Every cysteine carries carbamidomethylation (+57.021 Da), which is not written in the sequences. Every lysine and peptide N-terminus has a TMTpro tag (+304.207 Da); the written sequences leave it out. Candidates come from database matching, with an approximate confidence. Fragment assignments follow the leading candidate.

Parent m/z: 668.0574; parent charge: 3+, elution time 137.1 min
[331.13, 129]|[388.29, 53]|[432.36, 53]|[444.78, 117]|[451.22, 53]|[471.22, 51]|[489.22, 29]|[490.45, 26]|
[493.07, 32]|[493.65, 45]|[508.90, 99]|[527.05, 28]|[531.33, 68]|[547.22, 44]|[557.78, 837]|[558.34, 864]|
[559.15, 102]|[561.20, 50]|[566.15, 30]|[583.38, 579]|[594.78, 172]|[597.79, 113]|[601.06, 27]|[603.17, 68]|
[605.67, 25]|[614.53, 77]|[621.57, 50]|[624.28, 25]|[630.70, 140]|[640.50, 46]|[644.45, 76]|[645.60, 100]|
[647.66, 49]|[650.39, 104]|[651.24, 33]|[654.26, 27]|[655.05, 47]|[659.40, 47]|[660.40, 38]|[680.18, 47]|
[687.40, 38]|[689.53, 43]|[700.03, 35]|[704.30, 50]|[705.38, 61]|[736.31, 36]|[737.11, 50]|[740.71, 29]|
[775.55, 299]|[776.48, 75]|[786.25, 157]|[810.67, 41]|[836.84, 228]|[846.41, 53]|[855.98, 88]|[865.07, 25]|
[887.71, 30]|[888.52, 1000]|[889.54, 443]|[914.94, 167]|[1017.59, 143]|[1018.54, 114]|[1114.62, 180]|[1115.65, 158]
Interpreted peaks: 331.13: y3; 432.36: y4; 531.33: y5; 644.45: y6; 1017.59: y9; 1114.62: y10; 557.78: y10++; 614.53: y11++; 775.55: b4; 888.52: b5; 444.78: b5++; 786.25: b11++; 836.84: b12++; 865.07: b13++; 914.94: b14++; 855.98: b13-H2O++; 776.48: b4 isotope; 889.54: b5 isotope; 1018.54: y9 isotope; 1115.65: y10 isotope
Peptide candidates: {"ELIDLPPFEIVTGVR": "high"}
Mods: only the fixed ones
Elemental formula: C87[13C]7H153N19[15N]2O26
Intensity explained: 54%
Backbone bonds with an ion: 9 of 14
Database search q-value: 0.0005
Protein match: C->U-editing enzyme APOBEC-2 (Apobec2, Q9WV35)
Location: 32-46
Taxon: Mus musculus
Residues the ladder does not order: E1-D4, P7-E9

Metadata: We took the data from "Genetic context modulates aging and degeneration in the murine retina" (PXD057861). The sample under study is from Mus musculus. The sample: material: retina; mixed conditions: nine mouse strains at 4, 12 and 18 months, both sexes, plus pooled carrier channel. For digestion, trypsin was used. Note that the data were acquired on Orbitrap Eclipse with CID fragmentation. Fragments were measured at unit resolution, so match them within 0.5 m/z.